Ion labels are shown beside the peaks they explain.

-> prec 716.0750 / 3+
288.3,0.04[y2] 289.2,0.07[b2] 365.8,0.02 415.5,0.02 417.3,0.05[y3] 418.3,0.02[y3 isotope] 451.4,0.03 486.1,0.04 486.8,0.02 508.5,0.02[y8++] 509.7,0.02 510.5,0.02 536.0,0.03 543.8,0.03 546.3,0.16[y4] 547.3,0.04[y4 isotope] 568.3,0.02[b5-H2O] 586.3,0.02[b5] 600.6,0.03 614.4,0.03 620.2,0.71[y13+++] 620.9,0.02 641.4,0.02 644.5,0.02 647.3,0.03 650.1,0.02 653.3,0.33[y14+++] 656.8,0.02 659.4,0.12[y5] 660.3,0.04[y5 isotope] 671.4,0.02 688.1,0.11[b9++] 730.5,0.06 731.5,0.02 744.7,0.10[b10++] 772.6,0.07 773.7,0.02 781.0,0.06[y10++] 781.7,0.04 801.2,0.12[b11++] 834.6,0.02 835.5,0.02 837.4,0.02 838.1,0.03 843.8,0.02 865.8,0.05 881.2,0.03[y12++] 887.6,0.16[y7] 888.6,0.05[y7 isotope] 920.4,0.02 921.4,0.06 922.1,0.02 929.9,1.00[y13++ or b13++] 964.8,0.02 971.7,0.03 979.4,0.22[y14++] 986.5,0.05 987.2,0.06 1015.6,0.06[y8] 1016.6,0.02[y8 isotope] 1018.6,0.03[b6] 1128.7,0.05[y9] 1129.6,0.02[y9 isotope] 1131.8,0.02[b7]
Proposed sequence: [Acetyl]-M[Oxidation]VPSLK[iTRAQ8plex]LQDLIEEIR
Certainty: 0.99
Modifications: acetylation on the N-terminus, oxidation on M1 and an iTRAQ 8-plex tag on K6
Formula: C88[13C]7H164N23[15N]O29S
Calculated mass: 2145.2022 Da
Bonds covered: 12 of 14
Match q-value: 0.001
Observed mass: 2145.203 Da
Residues the ladder does not order: S4-L5, I14-R15

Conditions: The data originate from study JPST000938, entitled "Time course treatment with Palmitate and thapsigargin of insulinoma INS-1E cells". The sample was taken from Rattus rattus. Proteins were proteolysed with trypsin. The spectra come from LTQ Orbitrap Velos, and fragmentation was by CID. Fragment m/z values are accurate only to about 0.5.